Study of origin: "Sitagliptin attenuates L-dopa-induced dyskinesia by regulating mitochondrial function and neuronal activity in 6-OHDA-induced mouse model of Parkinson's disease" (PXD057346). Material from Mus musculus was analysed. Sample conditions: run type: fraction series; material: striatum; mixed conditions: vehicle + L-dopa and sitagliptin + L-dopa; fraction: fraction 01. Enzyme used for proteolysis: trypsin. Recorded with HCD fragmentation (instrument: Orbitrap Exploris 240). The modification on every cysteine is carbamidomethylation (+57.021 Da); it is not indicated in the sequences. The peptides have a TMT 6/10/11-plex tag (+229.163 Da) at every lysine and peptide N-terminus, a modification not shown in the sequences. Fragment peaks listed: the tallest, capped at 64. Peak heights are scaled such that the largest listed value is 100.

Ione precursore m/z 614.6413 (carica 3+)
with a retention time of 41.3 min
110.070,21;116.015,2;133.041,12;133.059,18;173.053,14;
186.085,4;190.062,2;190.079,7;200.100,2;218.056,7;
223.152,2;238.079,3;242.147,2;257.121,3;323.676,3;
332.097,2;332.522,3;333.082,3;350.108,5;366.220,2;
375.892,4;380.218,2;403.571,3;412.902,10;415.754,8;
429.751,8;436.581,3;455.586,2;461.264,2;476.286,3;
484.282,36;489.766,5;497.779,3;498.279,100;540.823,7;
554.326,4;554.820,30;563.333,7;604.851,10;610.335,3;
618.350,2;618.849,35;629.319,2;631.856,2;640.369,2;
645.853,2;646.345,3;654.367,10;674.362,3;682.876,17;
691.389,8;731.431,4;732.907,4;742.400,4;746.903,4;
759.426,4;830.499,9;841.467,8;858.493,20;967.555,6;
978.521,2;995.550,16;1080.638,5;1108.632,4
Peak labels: 133.06 y(1), 190.08 y(2), 350.11 y(3), 646.35 b(3), 323.68 b(3)^2, 759.43 b(4), 380.22 b(4)^2, 858.49 b(5), 429.75 b(5)^2, 995.55 b(6), 498.28 b(6)^2, 1108.63 b(7), 554.82 b(7)^2, 618.85 b(8)^2, 654.37 b(9)^2, 682.88 b(10)^2, 746.90 b(11)^2, 173.05 y(2)-17, 332.10 y(3)-18, 333.08 y(3)-17, 629.32 b(3)-17, 742.40 b(4)-17, 841.47 b(5)-17, 978.52 b(6)-17, 489.77 b(6)-17^2, 610.34 b(8)-17^2, 645.85 b(9)-17^2, 674.36 b(10)-17^2, 618.35 a(3), 731.43 a(4), 830.50 a(5), 967.56 a(6), 1080.64 a(7), 186.09 internal-GQ, 190.06 internal-CG-28, 200.10 internal-QA, 218.06 internal-CG, 242.15 internal-IQ, 257.12 internal-QAG, 110.07 imm. H, 133.04 imm. C(cam)
Hits:
- MREIVHIQAGQCGN [uncertain]
- MREIVHLQAGQCGN [uncertain]
I/L variants: identical fragment masses.
Observed mass: 1840.902 Da